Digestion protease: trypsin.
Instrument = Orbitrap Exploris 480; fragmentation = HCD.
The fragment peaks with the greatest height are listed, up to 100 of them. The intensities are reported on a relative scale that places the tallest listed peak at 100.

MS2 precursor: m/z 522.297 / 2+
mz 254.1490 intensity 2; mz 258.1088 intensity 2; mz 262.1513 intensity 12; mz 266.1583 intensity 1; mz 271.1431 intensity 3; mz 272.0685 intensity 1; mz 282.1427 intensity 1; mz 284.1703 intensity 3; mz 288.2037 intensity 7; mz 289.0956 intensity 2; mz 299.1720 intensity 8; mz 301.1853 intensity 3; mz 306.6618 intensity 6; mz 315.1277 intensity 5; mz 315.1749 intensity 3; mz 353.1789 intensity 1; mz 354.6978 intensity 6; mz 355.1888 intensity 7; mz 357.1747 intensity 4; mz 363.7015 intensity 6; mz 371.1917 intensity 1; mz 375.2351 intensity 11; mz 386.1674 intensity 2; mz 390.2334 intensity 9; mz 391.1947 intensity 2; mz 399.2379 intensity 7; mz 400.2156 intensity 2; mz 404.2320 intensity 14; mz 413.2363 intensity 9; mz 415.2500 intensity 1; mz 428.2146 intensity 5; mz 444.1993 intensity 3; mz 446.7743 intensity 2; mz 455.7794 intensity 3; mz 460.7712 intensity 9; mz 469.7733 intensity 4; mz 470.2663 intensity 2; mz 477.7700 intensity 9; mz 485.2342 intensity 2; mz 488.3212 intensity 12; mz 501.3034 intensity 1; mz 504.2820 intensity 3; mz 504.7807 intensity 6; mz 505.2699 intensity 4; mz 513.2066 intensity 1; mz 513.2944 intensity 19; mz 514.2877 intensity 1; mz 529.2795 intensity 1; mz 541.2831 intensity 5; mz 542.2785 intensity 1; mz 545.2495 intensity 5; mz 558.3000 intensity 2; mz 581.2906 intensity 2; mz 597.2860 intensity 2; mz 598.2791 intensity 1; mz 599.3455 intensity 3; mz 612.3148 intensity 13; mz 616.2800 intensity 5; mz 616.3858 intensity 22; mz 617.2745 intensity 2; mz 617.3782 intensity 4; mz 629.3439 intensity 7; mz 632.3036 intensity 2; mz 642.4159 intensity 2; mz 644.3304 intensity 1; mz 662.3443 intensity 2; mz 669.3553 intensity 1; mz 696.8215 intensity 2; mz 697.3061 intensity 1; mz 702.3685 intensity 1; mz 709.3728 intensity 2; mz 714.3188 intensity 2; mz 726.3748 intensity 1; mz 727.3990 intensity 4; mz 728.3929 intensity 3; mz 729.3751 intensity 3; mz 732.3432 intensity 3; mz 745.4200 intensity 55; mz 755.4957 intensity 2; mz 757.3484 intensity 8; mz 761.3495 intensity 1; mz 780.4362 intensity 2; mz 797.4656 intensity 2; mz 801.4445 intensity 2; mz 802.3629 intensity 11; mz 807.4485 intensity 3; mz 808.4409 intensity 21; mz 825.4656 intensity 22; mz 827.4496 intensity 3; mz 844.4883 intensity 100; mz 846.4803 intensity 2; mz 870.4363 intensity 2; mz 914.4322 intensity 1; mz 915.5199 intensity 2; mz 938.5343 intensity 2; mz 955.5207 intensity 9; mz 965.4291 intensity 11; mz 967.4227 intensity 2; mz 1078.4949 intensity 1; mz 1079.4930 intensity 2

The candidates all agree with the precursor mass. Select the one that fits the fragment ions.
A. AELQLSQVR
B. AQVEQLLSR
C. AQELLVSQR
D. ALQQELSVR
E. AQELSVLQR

Final answer: B, AQVEQLLSR.

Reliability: 99%
Assigned peaks:
y7: 844.4883
y6: 745.4200
y5: 616.3858
precursor-H2O^2: 513.2944
y2: 262.1513
y4: 488.3212
y3: 375.2351
y8-NH3: 955.5207
y8-H2O^2: 477.7700
b3: 299.1720
b4: 428.2146
int QVE: 357.1747
y5-NH3: 599.3455
y6-NH3: 728.3929
int EQ: 258.1088
b6: 669.3553
b3-NH3: 282.1427
Likely interfering peptide: VAAENIYWATC[+57.0215]HK, 3+, precursor 521.58. Ions: y2 284.1703, b4 371.1917, y3 444.1993, b5 485.2342, y4 545.2495, y6 802.3629, y7 965.4291